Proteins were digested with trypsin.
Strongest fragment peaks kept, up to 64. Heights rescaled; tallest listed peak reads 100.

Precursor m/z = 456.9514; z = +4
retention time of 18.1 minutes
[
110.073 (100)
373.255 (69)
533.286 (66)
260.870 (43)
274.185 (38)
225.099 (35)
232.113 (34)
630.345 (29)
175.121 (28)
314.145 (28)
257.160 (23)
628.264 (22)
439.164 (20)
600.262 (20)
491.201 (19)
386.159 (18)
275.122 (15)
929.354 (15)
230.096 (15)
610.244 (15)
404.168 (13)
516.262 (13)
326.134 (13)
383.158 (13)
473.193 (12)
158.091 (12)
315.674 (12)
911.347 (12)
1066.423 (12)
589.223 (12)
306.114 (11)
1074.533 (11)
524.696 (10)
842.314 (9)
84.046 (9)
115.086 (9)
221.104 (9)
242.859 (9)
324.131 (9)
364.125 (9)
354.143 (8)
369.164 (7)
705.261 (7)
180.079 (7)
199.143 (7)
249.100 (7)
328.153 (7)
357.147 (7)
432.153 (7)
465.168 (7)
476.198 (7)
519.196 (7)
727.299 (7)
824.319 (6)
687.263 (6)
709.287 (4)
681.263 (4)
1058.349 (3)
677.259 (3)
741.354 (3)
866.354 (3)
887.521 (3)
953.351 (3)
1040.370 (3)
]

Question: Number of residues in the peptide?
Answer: 15 residues.

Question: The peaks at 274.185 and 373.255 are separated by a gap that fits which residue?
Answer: Here the gap is 99.070, a match for valine (V) with its residue mass of 99.068.

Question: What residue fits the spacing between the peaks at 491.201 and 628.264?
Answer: The spacing comes out at 137.063. That corresponds to histidine (H), residue mass 137.059.

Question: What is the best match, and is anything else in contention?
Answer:
1. HSHEHHADDEPC[+57.0215]VVR - 99%

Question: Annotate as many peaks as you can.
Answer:
- 110.073: imm(H)
- 373.255: y3
- 533.286: y4
- 274.185: y2
- 225.099: b2
- 630.345: y5
- 175.121: y1
- 257.160: y2-NH3
- 628.264: b5
- 439.164: internal HADD
- 600.262: a5
- 491.201: b4
- 386.159: internal HEH-H2O
- 275.122: internal HH
- 610.244: b5-H2O
- 404.168: internal HEH
- 516.262: y4-NH3
- 383.158: b6++
- 473.193: b4-H2O
- 158.091: y1-NH3
- 315.674: y5++
- 1066.423: b9
- 589.223: b10-H2O++
- 524.696: b9-H2O++
- 84.046: imm(E-H2O)
- 324.131: internal HAD
- 354.143: internal SHE
- 199.143: internal VV
- 476.198: b8++
- 741.354: y6-H2O

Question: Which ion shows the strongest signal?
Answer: The ion imm(H) accounts for m/z 110.073: the immonium ion of histidine.

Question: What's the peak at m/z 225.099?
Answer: m/z 225.099 represents b2, namely the first 2 residues (HS), charge 1+.